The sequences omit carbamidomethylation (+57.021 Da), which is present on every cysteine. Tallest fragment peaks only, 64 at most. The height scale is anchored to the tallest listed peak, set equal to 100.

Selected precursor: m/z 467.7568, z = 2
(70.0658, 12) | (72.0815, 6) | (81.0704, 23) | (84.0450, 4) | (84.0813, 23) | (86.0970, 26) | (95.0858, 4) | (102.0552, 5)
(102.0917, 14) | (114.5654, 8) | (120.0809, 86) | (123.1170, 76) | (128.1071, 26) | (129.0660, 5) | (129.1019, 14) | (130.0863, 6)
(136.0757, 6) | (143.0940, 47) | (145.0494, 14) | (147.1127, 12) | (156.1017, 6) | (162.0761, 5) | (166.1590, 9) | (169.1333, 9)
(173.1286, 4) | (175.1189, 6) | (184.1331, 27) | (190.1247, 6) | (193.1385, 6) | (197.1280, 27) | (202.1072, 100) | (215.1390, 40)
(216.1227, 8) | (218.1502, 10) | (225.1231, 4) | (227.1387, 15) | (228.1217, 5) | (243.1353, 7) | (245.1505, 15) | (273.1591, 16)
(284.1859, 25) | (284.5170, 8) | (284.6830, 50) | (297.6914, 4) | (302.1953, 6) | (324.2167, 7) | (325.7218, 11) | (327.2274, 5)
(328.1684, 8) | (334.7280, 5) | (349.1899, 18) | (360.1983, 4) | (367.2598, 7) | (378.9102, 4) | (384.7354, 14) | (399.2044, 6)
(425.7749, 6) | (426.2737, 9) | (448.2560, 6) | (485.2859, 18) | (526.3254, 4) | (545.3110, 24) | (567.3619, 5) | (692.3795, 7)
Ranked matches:
1. EIFPVMAK, secure
Theoretical neutral mass: 933.4994 Da | Precursor error: -0.4 ppm | Cleavages seen: 6 of 7 | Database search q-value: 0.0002 | Protein match: Mannose-1-phosphate guanylyltransferase catalytic subunit beta (Gmppb, Q8BTZ7)
Ions assigned: 70.0658 -> imm(P), 72.0815 -> imm(V), 84.0450 -> imm(E-H2O), 84.0813 -> imm(K-NH3), 86.0970 -> imm(L/I), 102.0552 -> a_1, 120.0809 -> imm(F), 129.1019 -> y_1-H2O, 130.0863 -> y_1-NH3, 147.1127 -> y_1, 215.1390 -> a_2, 216.1227 -> y_4-NH3(2+), 218.1502 -> y_2, 225.1231 -> b_2-H2O, 243.1353 -> b_2, 273.1591 -> y_5(2+), 328.1684 -> int PVM, 349.1899 -> y_3, 399.2044 -> int PVMA, 448.2560 -> y_4, 545.3110 -> y_5, 692.3795 -> y_6

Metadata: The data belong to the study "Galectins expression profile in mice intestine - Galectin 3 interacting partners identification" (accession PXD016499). Taxon: Mus musculus. Recorded for this sample: strain: C57BL/6; material: jejunum enterocytes. Peptides were produced with trypsin as the protease. Ions fragmented via HCD.